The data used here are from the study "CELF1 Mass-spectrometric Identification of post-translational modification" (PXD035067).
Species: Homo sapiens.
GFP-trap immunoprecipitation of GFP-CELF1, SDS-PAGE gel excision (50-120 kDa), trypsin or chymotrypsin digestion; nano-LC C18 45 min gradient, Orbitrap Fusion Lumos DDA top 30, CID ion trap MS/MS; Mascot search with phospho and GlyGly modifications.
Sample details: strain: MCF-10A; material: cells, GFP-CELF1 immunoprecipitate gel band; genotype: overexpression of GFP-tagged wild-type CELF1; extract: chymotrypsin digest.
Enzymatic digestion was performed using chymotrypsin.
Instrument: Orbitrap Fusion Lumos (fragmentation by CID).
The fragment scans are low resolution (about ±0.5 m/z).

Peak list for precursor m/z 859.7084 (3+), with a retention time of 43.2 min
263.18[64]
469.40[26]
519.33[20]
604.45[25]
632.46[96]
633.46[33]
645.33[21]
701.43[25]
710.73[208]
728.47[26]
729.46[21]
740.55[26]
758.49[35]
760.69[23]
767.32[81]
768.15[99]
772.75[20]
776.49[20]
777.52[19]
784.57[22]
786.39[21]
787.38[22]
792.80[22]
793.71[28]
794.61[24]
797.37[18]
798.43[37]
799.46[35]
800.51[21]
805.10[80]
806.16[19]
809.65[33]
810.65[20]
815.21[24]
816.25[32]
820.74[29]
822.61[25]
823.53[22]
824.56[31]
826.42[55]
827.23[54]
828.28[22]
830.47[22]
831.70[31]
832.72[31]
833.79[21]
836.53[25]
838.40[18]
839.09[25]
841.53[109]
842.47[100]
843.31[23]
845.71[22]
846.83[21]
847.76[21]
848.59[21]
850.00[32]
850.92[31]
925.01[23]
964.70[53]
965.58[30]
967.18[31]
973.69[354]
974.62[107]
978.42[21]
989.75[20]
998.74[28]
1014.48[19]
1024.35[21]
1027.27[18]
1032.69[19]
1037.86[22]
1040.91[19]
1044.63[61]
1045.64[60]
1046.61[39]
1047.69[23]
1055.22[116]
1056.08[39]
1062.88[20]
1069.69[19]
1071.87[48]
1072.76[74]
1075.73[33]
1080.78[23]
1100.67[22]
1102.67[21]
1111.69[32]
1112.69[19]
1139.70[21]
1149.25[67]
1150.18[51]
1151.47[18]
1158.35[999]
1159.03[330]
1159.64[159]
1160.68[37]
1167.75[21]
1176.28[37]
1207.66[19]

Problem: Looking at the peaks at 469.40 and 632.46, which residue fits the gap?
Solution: The two peaks differ by 163.06; this matches tyrosine (Y), residue mass 163.06.

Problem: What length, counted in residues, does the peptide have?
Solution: The peptide has 22 residues.

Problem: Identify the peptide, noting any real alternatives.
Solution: LLEIYPEWNPDNDTGHTM(ox)GDPF (prob. 98%)

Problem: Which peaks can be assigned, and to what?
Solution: b20^2+ 1158.35; y17^2+ 973.69; y13^2+ 710.73; y18^2+ 1055.22; b7-NH3 841.53; b5 632.46; y14^2+ 767.32; y2 263.18; b8 1044.63; b5 M+1 633.46; b4 469.40; y16^2+ 925.01; y9 978.42